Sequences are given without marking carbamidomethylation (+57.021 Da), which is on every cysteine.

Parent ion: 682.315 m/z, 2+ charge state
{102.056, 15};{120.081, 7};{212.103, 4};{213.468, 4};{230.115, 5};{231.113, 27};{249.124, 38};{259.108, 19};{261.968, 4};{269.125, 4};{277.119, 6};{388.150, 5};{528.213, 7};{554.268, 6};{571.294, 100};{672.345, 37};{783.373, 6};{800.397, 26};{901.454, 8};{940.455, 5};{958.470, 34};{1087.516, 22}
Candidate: EFEGTQTPGNQR
Confidence: high, 99%
Mods: none | Intensity explained: 89% | Cleavages seen: 6 of 11 | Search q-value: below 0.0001 | Precursor neutral mass: 1362.615 Da | Stretches of unproven order: E1-F2, P8-R12
Ion assignments: 571.29 (y5), 249.12 (a2), 672.35 (y6), 958.47 (y9), 800.40 (y7), 1087.52 (y10), 259.11 (b2-H2O), 102.06 (a1), 901.45 (y8), 120.08 (F immonium), 783.37 (y7-NH3), 277.12 (b2), 554.27 (y5-NH3), 230.12 (TQ internal), 388.15 (b3-H2O), 940.46 (y9-H2O), 269.13 (PGN internal), 212.10 (TQ-H2O internal)

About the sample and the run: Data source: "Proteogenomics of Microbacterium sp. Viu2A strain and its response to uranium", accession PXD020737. The sample under study is from Microbacterium sp. Sample details: strain: Viu2A. Proteolytic enzyme: trypsin. Acquired on Q Exactive HF.